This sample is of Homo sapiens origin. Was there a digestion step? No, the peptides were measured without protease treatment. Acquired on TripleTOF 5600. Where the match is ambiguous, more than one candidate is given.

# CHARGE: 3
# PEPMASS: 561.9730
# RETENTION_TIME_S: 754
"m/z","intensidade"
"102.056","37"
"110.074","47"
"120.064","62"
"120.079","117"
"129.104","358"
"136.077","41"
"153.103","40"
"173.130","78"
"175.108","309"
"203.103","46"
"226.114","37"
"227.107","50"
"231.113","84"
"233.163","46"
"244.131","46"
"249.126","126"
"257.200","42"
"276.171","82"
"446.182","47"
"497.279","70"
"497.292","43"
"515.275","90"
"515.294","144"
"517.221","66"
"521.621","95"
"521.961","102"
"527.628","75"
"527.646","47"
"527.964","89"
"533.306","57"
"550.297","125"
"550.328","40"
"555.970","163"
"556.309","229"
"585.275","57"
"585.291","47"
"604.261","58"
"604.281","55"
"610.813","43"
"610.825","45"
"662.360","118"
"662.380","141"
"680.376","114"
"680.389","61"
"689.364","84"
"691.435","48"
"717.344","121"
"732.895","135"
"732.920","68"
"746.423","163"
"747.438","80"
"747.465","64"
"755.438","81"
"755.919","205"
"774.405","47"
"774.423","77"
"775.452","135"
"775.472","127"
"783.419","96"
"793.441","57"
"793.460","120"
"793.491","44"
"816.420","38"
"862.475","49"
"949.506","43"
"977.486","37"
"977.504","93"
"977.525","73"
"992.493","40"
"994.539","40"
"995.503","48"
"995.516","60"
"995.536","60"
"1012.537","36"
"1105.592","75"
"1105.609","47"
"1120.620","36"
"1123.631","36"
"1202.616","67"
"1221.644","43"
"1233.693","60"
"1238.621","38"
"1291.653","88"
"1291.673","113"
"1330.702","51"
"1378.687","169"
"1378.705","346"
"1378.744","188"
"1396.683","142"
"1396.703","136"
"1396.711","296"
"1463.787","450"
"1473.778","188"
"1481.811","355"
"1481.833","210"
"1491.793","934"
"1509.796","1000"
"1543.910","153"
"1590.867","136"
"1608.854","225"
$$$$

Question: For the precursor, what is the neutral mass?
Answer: In daltons, 1682.897, from (m/z − 1.00728) × 3.

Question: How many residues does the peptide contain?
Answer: Number of residues: 15.

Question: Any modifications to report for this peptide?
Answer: No, none.

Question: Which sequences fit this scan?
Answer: EFKKFISDKDASIVG
P(correct): 0.99

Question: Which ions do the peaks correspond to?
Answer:
175.108 y2
533.306 b4
680.376 b5
793.460 b6
995.516 b8
1123.631 b9
1238.621 b10
1396.711 b12
1509.796 b13
1608.854 b14
515.294 b4-H2O
662.360 b5-H2O
775.452 b6-H2O
862.475 b7-H2O
977.504 b8-H2O
1105.609 b9-H2O
610.825 b10-H2O++
1291.673 b11-H2O
1378.705 b12-H2O
1491.793 b13-H2O
1590.867 b14-H2O
102.056 a1
249.126 a2
555.970 precursor-H2O+++
244.131 internal DK
276.171 internal FK
120.079 imm F
556.309 precursor-H2O+++ iso1

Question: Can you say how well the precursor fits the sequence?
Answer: Expected m/z 561.9699; deviation +5.5 ppm.